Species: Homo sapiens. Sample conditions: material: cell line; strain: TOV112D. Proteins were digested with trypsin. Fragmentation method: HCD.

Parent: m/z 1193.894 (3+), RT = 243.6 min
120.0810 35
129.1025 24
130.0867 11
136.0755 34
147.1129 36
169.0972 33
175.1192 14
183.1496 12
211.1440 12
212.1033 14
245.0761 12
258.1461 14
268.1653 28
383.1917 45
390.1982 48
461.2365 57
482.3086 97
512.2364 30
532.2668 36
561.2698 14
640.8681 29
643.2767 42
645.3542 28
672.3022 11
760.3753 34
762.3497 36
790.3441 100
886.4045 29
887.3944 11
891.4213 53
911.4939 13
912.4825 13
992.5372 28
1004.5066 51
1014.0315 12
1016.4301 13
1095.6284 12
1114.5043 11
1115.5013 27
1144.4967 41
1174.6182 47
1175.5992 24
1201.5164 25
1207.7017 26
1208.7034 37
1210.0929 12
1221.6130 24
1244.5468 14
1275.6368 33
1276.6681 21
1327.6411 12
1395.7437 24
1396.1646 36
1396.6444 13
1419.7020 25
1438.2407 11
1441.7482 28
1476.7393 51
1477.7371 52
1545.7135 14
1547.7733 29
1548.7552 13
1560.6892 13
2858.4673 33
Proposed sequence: PAVDEMFPEGAGPYVDLDEAGGSTGLLMDLAANEK
Est. probability: 99%
Theoretical neutral mass: 3578.6433 Da
Bond coverage: 23 of 34
Species: Homo sapiens
Identified fragments:
ion	m/z
y1	147.1129
y3	390.1982
y4	461.2365
y5	532.2668
y6	645.3542
y7	760.3753
y8	891.4213
y9	1004.5066
y11	1174.6182
y14	1419.7020
y15	1476.7393
y16	1547.7733
b2	169.0972
b3	268.1653
b4	383.1917
b5	512.2364
b6	643.2767
b7	790.3441
b8	887.3944
b9	1016.4301
b11	1144.4967
b12	1201.5164
b15	1560.6892
y1-H2O	129.1025
y1-NH3	130.0867
y2-H2O	258.1461
a7	762.3497
int(DE)	245.0761
imm F	120.0810
imm Y	136.0755
y15 M+1	1477.7371